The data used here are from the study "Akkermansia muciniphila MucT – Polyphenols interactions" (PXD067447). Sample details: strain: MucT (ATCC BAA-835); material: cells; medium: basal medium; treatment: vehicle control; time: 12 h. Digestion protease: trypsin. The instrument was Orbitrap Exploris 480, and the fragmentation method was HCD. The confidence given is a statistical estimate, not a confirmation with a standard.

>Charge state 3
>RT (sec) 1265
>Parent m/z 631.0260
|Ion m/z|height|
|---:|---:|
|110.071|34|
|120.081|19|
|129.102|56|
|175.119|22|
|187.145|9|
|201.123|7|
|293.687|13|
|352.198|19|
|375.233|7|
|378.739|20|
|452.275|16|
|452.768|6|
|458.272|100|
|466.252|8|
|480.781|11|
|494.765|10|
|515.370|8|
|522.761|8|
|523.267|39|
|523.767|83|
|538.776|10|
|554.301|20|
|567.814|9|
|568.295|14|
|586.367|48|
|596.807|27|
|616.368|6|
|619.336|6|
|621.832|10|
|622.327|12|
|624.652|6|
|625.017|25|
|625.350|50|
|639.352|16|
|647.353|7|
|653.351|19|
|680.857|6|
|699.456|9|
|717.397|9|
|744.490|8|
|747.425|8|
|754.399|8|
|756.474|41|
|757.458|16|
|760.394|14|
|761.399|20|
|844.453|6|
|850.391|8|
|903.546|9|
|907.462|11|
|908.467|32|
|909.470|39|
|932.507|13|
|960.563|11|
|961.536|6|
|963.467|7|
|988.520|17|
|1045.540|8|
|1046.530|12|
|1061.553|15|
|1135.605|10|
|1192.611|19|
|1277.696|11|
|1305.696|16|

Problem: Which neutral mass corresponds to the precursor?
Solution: Result 1890.056 Da; calc: (m/z − 1.00728) × 3.

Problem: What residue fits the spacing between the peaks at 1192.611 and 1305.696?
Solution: The difference is 113.085, which corresponds to leucine or isoleucine (L/I), residue mass 113.084.

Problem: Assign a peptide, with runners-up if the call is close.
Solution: KVRFPESSGFGIKPVSR 0.99

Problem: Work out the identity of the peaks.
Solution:
| m/z | ion |
|---|---|
| 175.119 | y1 +R |
| 458.272 | y4 +PVS |
| 586.367 | y5 +K |
| 293.687 | y5++ |
| 699.456 | y6 +I |
| 756.474 | y7 +G |
| 378.739 | y7++ |
| 903.546 | y8 +F |
| 452.275 | y8++ |
| 960.563 | y9 +G |
| 480.781 | y9++ |
| 567.814 | y11++ +SS |
| 754.399 | y14++ +FPE |
| 466.252 | b8++ |
| 988.520 | b9 +G |
| 494.765 | b9++ |
| 568.295 | b10++ +F |
| 1192.611 | b11 +G |
| 596.807 | b11++ |
| 1305.696 | b12 +I |
| 653.351 | b12++ |
| 717.397 | b13++ +K |
| 1277.696 | a12 |
| 625.017 | prec-H2O+++ |
| 625.350 | prec-NH3+++ |
| 120.081 | imm. F |